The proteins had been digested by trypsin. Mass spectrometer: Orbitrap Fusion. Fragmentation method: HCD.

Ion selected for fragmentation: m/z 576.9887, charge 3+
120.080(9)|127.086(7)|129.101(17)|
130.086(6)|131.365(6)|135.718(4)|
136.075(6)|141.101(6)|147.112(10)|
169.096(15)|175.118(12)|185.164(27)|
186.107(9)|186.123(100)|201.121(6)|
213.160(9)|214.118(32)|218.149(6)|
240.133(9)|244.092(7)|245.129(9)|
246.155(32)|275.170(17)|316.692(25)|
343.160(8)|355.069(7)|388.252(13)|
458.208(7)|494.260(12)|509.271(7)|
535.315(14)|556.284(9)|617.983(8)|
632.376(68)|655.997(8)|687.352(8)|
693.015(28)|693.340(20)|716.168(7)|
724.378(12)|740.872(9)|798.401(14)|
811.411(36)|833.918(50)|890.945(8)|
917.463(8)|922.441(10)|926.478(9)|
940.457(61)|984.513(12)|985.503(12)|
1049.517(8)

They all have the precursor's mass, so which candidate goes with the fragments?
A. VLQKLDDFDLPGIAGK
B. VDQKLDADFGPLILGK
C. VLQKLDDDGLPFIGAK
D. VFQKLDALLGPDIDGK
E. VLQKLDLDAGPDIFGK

C - VLQKLDDDGLPFIGAK.

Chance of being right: 99%
Fragment assignments:
147.11  y1
218.15  y2
275.17  y3
388.25  y4
535.32  y5
632.38  y6
316.69  y6²⁺
213.16  b2
984.51  b9
129.10  y1-H2O
130.09  y1-NH3
201.12  y2-NH3
185.16  a2
120.08  immonium F
Probable second peptide in the scan: NVESFASMLR (2+), giving y1 175.12, b2 214.12, b3 343.16, y6 724.38, y7 811.41, y8 940.46